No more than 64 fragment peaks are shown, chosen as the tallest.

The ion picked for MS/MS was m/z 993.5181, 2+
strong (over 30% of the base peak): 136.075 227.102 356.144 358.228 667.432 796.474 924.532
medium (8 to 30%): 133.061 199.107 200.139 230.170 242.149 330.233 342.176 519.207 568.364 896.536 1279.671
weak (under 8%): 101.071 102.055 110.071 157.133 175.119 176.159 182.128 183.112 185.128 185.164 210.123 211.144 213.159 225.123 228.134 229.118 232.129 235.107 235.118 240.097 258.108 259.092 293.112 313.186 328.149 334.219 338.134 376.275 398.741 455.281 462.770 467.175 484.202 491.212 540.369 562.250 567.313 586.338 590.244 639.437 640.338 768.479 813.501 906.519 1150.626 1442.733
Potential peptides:
* [TMT6plex]-QPLVEQPEEYALQVN (prob. 99%)
Modifications: a TMT 6/10/11-plex tag on the N-terminus; Chemical formula: C86[13C]4H141N20[15N]O29; Calculated monoisotopic mass: 1985.0309 Da; Mass error: -4.6 ppm; Share of listed intensity explained: 88%; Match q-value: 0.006; Specificity: one end was not made by the enzyme; Order not fixed by the main ion series: P7-E8, A11-Q13
Matched peaks:
immonium Q	101.071
immonium E	102.055
y1	133.061
immonium Y	136.075
AL-CO internal	157.133
AL internal	185.128
LV-CO internal	185.164
PE-CO internal	199.107
QV-CO internal	200.139
PL internal	211.144
LV internal	213.159
PE internal	227.102
QV internal	228.134
VE internal	229.118
whole tag	230.170
y2	232.129
YA internal	235.107
EQ-H2O internal	240.097
LQ internal	242.149
EQ internal	258.108
EE internal	259.092
EY internal	293.112
ALQ internal	313.186
a1	330.233
PEE-H2O internal	338.134
y3-H2O	342.176
PEE internal	356.144
b1	358.228
b2	455.281
EQPE internal	484.202
PEEY internal	519.207
a3	540.369
PLVEQ internal	567.313
b3	568.364
PEEYA internal	590.244
a4	639.437
b4	667.432
a5	768.479
b5	796.474
a6	896.536
b6-H2O	906.519
b6	924.532
b8	1150.626
b9	1279.671
b10	1442.733

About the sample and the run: organism=Mus musculus. Sample conditions: material: CD4+ T cell blasts; extract: streptavidin affinity purification; mixed: p110δ-AviTag vs control pull-down, unstimulated vs TCR-stimulated. The proteins underwent trypsin digestion. Spectra from Q Exactive Plus, fragmentation method HCD.